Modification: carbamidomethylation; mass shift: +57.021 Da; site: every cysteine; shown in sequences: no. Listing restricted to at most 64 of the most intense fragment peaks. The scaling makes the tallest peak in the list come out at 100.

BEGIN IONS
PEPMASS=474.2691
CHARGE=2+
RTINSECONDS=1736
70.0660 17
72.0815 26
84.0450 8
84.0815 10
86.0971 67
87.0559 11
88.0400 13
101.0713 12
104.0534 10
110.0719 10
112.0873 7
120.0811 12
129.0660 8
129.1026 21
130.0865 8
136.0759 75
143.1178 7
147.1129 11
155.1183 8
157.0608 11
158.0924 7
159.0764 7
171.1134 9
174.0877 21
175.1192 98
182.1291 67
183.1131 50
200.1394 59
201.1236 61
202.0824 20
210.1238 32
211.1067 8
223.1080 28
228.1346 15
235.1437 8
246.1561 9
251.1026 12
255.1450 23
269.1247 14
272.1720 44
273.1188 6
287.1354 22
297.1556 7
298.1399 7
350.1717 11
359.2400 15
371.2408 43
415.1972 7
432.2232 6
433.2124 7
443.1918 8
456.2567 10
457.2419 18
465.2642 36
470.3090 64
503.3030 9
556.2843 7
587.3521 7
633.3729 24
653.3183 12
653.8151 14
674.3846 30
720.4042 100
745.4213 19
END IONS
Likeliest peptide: QVSYVVPR
Probability correct: 0.99
Modifications: none; Theoretical neutral mass: 946.5236 Da; Precursor error: +0.0 ppm; Matched intensity: 53%; Backbone bonds with an ion: 6 of 7; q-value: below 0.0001; From protein: RNA helicase (deaD, Q0RTL3); Protein positions: 278-285; Species: Frankia alni; Observed mass: 946.524 Da
Interpreted peaks:
70.07: immonium P
72.08: immonium V
84.05: immonium Q-NH3
101.07: a1
112.09: immonium R-NH3
136.08: immonium Y
158.09: y1-NH3
175.12: y1
200.14: a2
210.12: b2-H2O
211.11: b2-NH3
223.11: internal SY-CO
228.13: b2
251.10: internal SY
255.15: y2-NH3
272.17: y2
297.16: b3-H2O
298.14: b3-NH3
350.17: internal VSY
371.24: y3
465.26: parent-H2O++
470.31: y4
633.37: y5
720.40: y6

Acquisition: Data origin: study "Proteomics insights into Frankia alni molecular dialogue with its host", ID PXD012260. Origin (species): Frankia alni ACN14a. The sample: strain: ACN14a. The enzyme used for digestion was trypsin. Acquisition instrument: Q Exactive.